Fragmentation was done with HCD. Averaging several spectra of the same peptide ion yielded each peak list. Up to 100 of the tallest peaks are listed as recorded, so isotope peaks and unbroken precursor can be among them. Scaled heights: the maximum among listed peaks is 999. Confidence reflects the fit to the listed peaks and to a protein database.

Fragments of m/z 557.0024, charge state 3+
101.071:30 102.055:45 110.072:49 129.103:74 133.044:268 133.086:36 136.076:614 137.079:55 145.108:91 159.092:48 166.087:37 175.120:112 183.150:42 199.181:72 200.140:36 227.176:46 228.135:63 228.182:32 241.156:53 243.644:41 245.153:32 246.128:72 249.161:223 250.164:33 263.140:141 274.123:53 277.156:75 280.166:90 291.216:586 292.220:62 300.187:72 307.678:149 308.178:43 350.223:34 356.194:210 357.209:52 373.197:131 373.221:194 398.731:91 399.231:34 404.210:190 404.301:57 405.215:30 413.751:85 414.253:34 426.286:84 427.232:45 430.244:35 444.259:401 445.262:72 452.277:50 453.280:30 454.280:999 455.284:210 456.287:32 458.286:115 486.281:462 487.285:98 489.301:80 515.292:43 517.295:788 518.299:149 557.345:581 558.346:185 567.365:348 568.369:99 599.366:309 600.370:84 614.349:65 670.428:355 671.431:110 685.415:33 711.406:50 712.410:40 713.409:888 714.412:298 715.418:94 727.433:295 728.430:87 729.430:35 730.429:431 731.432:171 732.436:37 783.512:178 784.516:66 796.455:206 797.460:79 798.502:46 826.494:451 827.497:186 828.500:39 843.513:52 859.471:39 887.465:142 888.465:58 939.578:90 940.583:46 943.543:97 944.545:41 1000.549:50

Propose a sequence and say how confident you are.
* (itraq4)-NNLINLLYIYK(itraq4) (confidence 99%)

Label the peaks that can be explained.
y2 454.280 | b5 713.409 | immonium Y 136.076 | y1 291.216 | b3 486.281 | b6 826.494 | y4 730.429 | y3 567.365 | b4 599.366 | b5+i 714.412 | int(LY-28) 249.161 | y2+i 455.284 | b6+i 827.497 | y4+i 731.432 | b2 373.197 | a3 458.286 | y3+i 568.369 | b3+i 487.285 | b5+2i 715.418 | cleaved tag 145.108 | b7 939.578 | y5-17^2 413.751 | b4+i 600.370 | int(LY) 277.156 | int(LI-28) 199.181 | int(NL) 228.135 | y1+i 292.220 | immonium Y+i 137.079 | y4-17^2 357.209 | y5 843.513 | a6 798.502 | b7+i 940.583 | int(LI) 227.176 | y4-18 712.410 | b6+2i 828.500 | y4+2i 732.436 | int(NL-28) 200.140 | y5-17^2+i 414.253 | a5 685.415 | int(LY-28)+i 250.164 | y2+2i 456.287

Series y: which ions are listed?
y1, y2, y3, y4 and y5.

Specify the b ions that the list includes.
b2, b3, b4, b5, b6 and b7.

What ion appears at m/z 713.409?
The peak at m/z 713.409 is the ion b5, which here means the first 5 residues (NNLIN), charge 1+.